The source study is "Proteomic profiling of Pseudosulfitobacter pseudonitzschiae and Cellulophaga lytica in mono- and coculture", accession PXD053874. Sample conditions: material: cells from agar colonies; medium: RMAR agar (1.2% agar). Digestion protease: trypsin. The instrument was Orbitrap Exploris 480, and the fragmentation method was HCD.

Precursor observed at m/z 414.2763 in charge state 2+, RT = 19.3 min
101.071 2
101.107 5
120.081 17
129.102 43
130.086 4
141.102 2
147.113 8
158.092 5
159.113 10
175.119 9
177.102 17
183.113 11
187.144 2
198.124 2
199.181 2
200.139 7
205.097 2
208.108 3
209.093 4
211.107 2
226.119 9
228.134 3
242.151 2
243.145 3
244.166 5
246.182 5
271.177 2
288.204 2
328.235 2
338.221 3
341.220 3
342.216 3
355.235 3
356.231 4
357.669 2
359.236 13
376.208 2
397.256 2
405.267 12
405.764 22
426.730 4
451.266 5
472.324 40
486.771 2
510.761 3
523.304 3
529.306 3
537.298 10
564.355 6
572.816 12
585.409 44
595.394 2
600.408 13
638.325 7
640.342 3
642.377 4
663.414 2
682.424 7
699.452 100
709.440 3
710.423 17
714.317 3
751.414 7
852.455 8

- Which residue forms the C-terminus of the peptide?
  Residue: arginine (R).

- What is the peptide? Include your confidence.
  KNILALR
Confidence: high
Other contenders: none in contention

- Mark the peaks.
  175.12,y1
288.20,y2
359.24,y3
472.32,y4
585.41,y5
699.45,y6
243.15,b2
356.23,b3
158.09,y1-NH3
271.18,y2-NH3
342.22,y3-NH3
682.42,y6-NH3
226.12,b2-NH3
338.22,b3-H2O
101.11,a1
328.24,a3
405.27,precursor-H2O^2+
405.76,precursor-NH3^2+
200.14,internal NI-CO
228.13,internal NI
341.22,internal NIL

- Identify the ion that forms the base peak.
  Ion: y6. m/z: 699.452. Corresponds to the last 6 residues (NILALR), charge 1+.

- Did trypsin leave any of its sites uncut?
  The number of missed sites is 1: after K1.